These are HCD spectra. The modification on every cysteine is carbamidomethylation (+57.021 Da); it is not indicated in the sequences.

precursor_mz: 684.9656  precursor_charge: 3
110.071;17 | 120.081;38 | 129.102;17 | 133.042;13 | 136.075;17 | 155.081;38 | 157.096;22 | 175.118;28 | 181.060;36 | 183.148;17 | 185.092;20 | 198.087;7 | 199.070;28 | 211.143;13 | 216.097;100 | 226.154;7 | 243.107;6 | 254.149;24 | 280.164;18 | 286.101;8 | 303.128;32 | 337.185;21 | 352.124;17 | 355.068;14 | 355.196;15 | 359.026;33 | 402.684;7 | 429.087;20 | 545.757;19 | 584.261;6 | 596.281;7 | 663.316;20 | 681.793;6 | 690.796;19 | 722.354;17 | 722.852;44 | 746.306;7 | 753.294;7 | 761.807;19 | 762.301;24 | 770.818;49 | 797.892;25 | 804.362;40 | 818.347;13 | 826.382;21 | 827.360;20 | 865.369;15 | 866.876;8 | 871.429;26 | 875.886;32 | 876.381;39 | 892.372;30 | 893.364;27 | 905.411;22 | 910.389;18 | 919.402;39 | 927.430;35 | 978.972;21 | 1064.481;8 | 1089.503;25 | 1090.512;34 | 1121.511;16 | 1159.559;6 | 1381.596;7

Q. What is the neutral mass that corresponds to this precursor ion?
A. By the relation M = (m/z − 1.00728) × 3, M is 2051.875 Da.

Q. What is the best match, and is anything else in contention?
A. SQSPLCGSDGHTYSQICR
P(correct): 0.99

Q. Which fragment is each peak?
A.
110.071,H immonium
133.042,C(cam) immonium
136.075,Y immonium
157.096,int SP-CO
175.118,y(1)
183.148,int PL-CO
185.092,int SP
198.087,b(2)-H2O
199.070,b(2)-NH3
211.143,int PL
216.097,b(2)
286.101,b(3)-NH3
303.128,b(3)
584.261,y(15)+++
663.316,y(5)
681.793,y(12)-H2O++
690.796,y(12)++
761.807,y(13)-H2O++
762.301,y(13)-NH3++
770.818,y(13)++
818.347,y(14)-H2O++
826.382,y(6)
827.360,y(14)++
866.876,y(15)-H2O++
875.886,y(15)++
876.381,y(15)++ iso1
910.389,y(16)-H2O++
919.402,y(16)++
927.430,y(7)
1064.481,y(8)
1121.511,y(9)